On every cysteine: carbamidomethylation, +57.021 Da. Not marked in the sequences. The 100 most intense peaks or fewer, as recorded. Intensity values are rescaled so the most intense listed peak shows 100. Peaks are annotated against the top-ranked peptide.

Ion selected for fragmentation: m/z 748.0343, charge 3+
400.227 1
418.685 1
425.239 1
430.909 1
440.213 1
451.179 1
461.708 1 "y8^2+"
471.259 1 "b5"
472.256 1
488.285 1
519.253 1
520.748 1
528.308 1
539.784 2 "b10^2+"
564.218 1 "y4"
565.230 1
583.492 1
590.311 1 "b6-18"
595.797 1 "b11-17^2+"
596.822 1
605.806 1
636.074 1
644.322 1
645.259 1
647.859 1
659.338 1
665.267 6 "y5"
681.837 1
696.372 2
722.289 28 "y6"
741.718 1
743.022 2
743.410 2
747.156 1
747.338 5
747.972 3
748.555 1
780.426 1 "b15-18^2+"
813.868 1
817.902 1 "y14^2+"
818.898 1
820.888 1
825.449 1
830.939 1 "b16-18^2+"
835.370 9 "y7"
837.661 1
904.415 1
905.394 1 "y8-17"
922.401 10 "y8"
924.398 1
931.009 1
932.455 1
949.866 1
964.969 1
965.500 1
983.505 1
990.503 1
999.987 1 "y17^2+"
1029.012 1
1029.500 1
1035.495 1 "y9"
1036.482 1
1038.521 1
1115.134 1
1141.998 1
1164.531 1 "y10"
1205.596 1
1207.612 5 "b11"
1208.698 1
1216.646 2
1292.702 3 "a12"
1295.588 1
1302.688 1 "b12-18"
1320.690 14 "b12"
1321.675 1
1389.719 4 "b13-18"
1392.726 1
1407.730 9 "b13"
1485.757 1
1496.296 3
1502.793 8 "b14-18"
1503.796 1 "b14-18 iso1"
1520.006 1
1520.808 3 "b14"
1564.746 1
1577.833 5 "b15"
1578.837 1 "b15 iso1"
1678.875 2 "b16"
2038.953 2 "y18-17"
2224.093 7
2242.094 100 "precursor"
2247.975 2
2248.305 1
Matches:
1) SVGNIHAGK[hydroxyisobutyryl]QELSIGTNCDR (weak, 40%)
Neutral mass: 2241.081 Da

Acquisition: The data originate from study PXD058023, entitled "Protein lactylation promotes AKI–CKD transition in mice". The analysed material came from Mus musculus. The sample: material: kidney. Digestion of the proteins employed trypsin. The instrument used was timsTOF Pro. Fragment peaks have been charge-reduced to 1+ wherever their charge could be determined.